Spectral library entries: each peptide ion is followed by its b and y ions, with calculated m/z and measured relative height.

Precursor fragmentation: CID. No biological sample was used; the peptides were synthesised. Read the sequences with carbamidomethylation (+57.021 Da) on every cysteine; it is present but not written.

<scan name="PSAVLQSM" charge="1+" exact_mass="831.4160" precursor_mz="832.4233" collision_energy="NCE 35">
<data>
<pt mz="237.090" intensity="1" annotation="y2+"/>
<pt mz="256.129" intensity="8" annotation="b3+"/>
<pt mz="355.198" intensity="42" annotation="b4+"/>
<pt mz="365.149" intensity="8" annotation="y3+"/>
<pt mz="468.282" intensity="57" annotation="b5+"/>
<pt mz="478.233" intensity="16" annotation="y4+"/>
<pt mz="577.301" intensity="7" annotation="y5+"/>
<pt mz="596.340" intensity="100" annotation="b6+"/>
<pt mz="648.339" intensity="13" annotation="y6+"/>
<pt mz="683.372" intensity="45" annotation="b7+"/>
<pt mz="735.371" intensity="2" annotation="y7+"/>
</data>
</scan>

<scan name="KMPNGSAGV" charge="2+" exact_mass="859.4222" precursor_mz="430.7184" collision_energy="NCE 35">
<data>
<pt mz="175.108" intensity="21" annotation="y2+"/>
<pt mz="236.123" intensity="1" annotation="b4++"/>
<pt mz="246.145" intensity="8" annotation="y3+"/>
<pt mz="260.143" intensity="45" annotation="b2+"/>
<pt mz="264.634" intensity="1" annotation="b5++"/>
<pt mz="308.150" intensity="1" annotation="b6++"/>
<pt mz="333.177" intensity="4" annotation="y4+"/>
<pt mz="357.195" intensity="3" annotation="b3+"/>
<pt mz="372.179" intensity="14" annotation="b8++"/>
<pt mz="390.198" intensity="12" annotation="y5+"/>
<pt mz="471.238" intensity="11" annotation="b4+"/>
<pt mz="504.241" intensity="6" annotation="y6+"/>
<pt mz="528.260" intensity="4" annotation="b5+"/>
<pt mz="601.294" intensity="100" annotation="y7+"/>
<pt mz="615.292" intensity="15" annotation="b6+"/>
<pt mz="686.329" intensity="43" annotation="b7+"/>
<pt mz="732.334" intensity="1" annotation="y8+"/>
<pt mz="743.350" intensity="32" annotation="b8+"/>
</data>
</scan>

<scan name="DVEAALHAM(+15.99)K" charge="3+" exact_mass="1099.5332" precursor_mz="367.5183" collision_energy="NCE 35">
<data>
<pt mz="147.113" intensity="1" annotation="y1+"/>
<pt mz="147.578" intensity="1" annotation="y2++"/>
<pt mz="183.096" intensity="1" annotation="y3++"/>
<pt mz="215.103" intensity="12" annotation="b2+"/>
<pt mz="294.148" intensity="1" annotation="y2+"/>
<pt mz="308.168" intensity="1" annotation="y5++"/>
<pt mz="343.686" intensity="3" annotation="y6++"/>
<pt mz="344.145" intensity="3" annotation="b3+"/>
<pt mz="379.205" intensity="13" annotation="y7++"/>
<pt mz="404.203" intensity="1" annotation="b8++"/>
<pt mz="415.182" intensity="1" annotation="b4+"/>
<pt mz="443.726" intensity="100" annotation="y8++"/>
<pt mz="477.721" intensity="1" annotation="b9++"/>
<pt mz="493.260" intensity="1" annotation="y9++"/>
<pt mz="502.244" intensity="1" annotation="y4+"/>
<pt mz="599.304" intensity="1" annotation="b6+"/>
<pt mz="615.328" intensity="1" annotation="y5+"/>
<pt mz="686.365" intensity="1" annotation="y6+"/>
<pt mz="757.403" intensity="1" annotation="y7+"/>
<pt mz="807.400" intensity="1" annotation="b8+"/>
</data>
</scan>

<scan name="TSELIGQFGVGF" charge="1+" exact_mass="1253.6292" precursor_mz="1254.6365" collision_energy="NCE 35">
<data>
<pt mz="379.198" intensity="1" annotation="y4+"/>
<pt mz="431.214" intensity="2" annotation="b4+"/>
<pt mz="526.266" intensity="8" annotation="y5+"/>
<pt mz="544.298" intensity="4" annotation="b5+"/>
<pt mz="601.319" intensity="2" annotation="b6+"/>
<pt mz="654.325" intensity="4" annotation="y6+"/>
<pt mz="711.346" intensity="30" annotation="y7+"/>
<pt mz="729.378" intensity="10" annotation="b7+"/>
<pt mz="824.430" intensity="10" annotation="y8+"/>
<pt mz="876.446" intensity="27" annotation="b8+"/>
<pt mz="933.468" intensity="11" annotation="b9+"/>
<pt mz="937.514" intensity="8" annotation="y9+"/>
<pt mz="1032.536" intensity="100" annotation="b10+"/>
<pt mz="1066.557" intensity="4" annotation="y10+"/>
<pt mz="1089.557" intensity="24" annotation="b11+"/>
<pt mz="1153.589" intensity="1" annotation="y11+"/>
</data>
</scan>

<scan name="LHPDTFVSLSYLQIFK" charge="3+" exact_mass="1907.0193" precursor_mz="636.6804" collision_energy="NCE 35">
<data>
<pt mz="204.136" intensity="1" annotation="y3++"/>
<pt mz="251.150" intensity="12" annotation="b2+"/>
<pt mz="268.166" intensity="1" annotation="y4++"/>
<pt mz="294.181" intensity="25" annotation="y2+"/>
<pt mz="324.708" intensity="1" annotation="y5++"/>
<pt mz="348.203" intensity="3" annotation="b3+"/>
<pt mz="356.177" intensity="2" annotation="b6++"/>
<pt mz="405.711" intensity="10" annotation="b7++"/>
<pt mz="406.239" intensity="8" annotation="y6++"/>
<pt mz="407.265" intensity="29" annotation="y3+"/>
<pt mz="449.227" intensity="18" annotation="b8++"/>
<pt mz="449.755" intensity="18" annotation="y7++"/>
<pt mz="463.230" intensity="6" annotation="b4+"/>
<pt mz="506.297" intensity="38" annotation="y8++"/>
<pt mz="535.324" intensity="64" annotation="y4+"/>
<pt mz="549.285" intensity="66" annotation="b10++"/>
<pt mz="549.813" intensity="66" annotation="y9++"/>
<pt mz="599.348" intensity="81" annotation="y10++"/>
<pt mz="630.817" intensity="11" annotation="b11++"/>
<pt mz="648.408" intensity="46" annotation="y5+"/>
<pt mz="672.882" intensity="5" annotation="y11++"/>
<pt mz="687.359" intensity="47" annotation="b12++"/>
<pt mz="711.346" intensity="20" annotation="b6+"/>
<pt mz="751.388" intensity="30" annotation="b13++"/>
<pt mz="780.919" intensity="8" annotation="y13++"/>
<pt mz="807.930" intensity="73" annotation="b14++"/>
<pt mz="810.414" intensity="23" annotation="b7+"/>
<pt mz="811.471" intensity="70" annotation="y6+"/>
<pt mz="829.445" intensity="46" annotation="y14++"/>
<pt mz="881.464" intensity="100" annotation="b15++"/>
<pt mz="897.446" intensity="29" annotation="b8+"/>
<pt mz="898.503" intensity="94" annotation="y7+"/>
<pt mz="1010.531" intensity="8" annotation="b9+"/>
<pt mz="1011.587" intensity="8" annotation="y8+"/>
<pt mz="1097.563" intensity="13" annotation="b10+"/>
<pt mz="1098.619" intensity="15" annotation="y9+"/>
<pt mz="1260.626" intensity="3" annotation="b11+"/>
</data>
</scan>

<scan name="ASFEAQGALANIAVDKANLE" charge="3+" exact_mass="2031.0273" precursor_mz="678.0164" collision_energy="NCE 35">
<data>
<pt mz="261.145" intensity="9" annotation="y2+"/>
<pt mz="306.145" intensity="1" annotation="b3+"/>
<pt mz="345.177" intensity="1" annotation="y6++"/>
<pt mz="375.187" intensity="3" annotation="y3+"/>
<pt mz="394.711" intensity="3" annotation="y7++"/>
<pt mz="430.230" intensity="3" annotation="y8++"/>
<pt mz="435.187" intensity="4" annotation="b4+"/>
<pt mz="446.225" intensity="3" annotation="y4+"/>
<pt mz="486.772" intensity="4" annotation="y9++"/>
<pt mz="506.225" intensity="7" annotation="b5+"/>
<pt mz="543.793" intensity="7" annotation="y10++"/>
<pt mz="574.320" intensity="9" annotation="y5+"/>
<pt mz="579.312" intensity="15" annotation="y11++"/>
<pt mz="634.283" intensity="24" annotation="b6+"/>
<pt mz="671.372" intensity="2" annotation="y13++"/>
<pt mz="689.346" intensity="12" annotation="y6+"/>
<pt mz="691.305" intensity="8" annotation="b7+"/>
<pt mz="699.883" intensity="9" annotation="y14++"/>
<pt mz="762.342" intensity="13" annotation="b8+"/>
<pt mz="763.912" intensity="12" annotation="y15++"/>
<pt mz="788.415" intensity="30" annotation="y7+"/>
<pt mz="799.431" intensity="11" annotation="y16++"/>
<pt mz="829.431" intensity="25" annotation="b17++"/>
<pt mz="859.452" intensity="35" annotation="y8+"/>
<pt mz="863.952" intensity="9" annotation="y17++"/>
<pt mz="875.426" intensity="12" annotation="b9+"/>
<pt mz="886.452" intensity="61" annotation="b18++"/>
<pt mz="937.486" intensity="8" annotation="y18++"/>
<pt mz="942.994" intensity="100" annotation="b19++"/>
<pt mz="946.463" intensity="8" annotation="b10+"/>
<pt mz="972.536" intensity="4" annotation="y9+"/>
<pt mz="1060.506" intensity="12" annotation="b11+"/>
<pt mz="1086.579" intensity="2" annotation="y10+"/>
<pt mz="1157.616" intensity="1" annotation="y11+"/>
<pt mz="1173.590" intensity="3" annotation="b12+"/>
<pt mz="1244.627" intensity="2" annotation="b13+"/>
<pt mz="1270.700" intensity="1" annotation="y12+"/>
<pt mz="1343.695" intensity="1" annotation="b14+"/>
<pt mz="1398.759" intensity="1" annotation="y14+"/>
<pt mz="1458.722" intensity="1" annotation="b15+"/>
<pt mz="1586.817" intensity="1" annotation="b16+"/>
</data>
</scan>